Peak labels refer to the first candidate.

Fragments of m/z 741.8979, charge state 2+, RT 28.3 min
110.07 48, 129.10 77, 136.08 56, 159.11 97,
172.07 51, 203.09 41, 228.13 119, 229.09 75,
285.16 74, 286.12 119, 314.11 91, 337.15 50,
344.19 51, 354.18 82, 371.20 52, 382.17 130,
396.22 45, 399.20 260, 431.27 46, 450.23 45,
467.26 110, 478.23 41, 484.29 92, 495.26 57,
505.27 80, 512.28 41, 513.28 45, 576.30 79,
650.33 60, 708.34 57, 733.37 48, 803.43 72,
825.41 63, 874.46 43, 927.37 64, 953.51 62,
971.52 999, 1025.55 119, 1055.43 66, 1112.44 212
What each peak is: 228.13 b2 +QV | 129.10 y1-H2O | 733.37 prec-NH3++
Hits:
  QVNIDQPIENKGK, 55%
  anything else, 45%
Neutral mass: 1481.781 Da

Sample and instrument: The sample was obtained from Saccharomyces cerevisiae. Sample conditions: material: mitochondria; method: Orbitrap Exploris 480, DDA positive mode. Digestion was done with trypsin.